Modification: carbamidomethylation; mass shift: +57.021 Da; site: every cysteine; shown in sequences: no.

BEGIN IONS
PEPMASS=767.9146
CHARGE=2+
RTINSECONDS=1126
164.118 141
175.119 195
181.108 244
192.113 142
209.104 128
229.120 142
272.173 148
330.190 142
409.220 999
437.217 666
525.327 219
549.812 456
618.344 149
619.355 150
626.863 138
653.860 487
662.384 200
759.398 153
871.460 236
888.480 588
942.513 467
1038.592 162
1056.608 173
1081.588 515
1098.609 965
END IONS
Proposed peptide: VEAHPIPEHPRPR
Estimated confidence: 0.99
Other possibilities: n/a
PTMs: none | Share of listed intensity explained: 81% | Measured neutral mass: 1533.815 Da | Residues whose order the peaks leave open: V1-E2, P5-I6, P7-E8, P10-R11
Explained peaks: y1 at 175.12, y2 at 272.17, y4 at 525.33, y5 at 662.38, y7 at 888.48, y9 at 1098.61, y9^2 at 549.81, y10^2 at 618.34, y11^2 at 653.86, b2 at 229.12, b4 at 437.22, y7-NH3 at 871.46, y9-NH3 at 1081.59, a4 at 409.22, parent-NH3^2 at 759.40, int AH-CO at 181.11, int AH at 209.10

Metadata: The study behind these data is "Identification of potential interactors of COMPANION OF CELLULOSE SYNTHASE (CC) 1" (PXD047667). organism=Arabidopsis thaliana. Sample details: material: seedlings; time: 10 days growth; medium: liquid half-strength Murashige and Skoog with 1% sucrose; extract: microsomal fraction, anti-GFP immunoprecipitation. Proteolysis: trypsin. The fragmentation method was HCD, and the measurements were made on Q Exactive HF.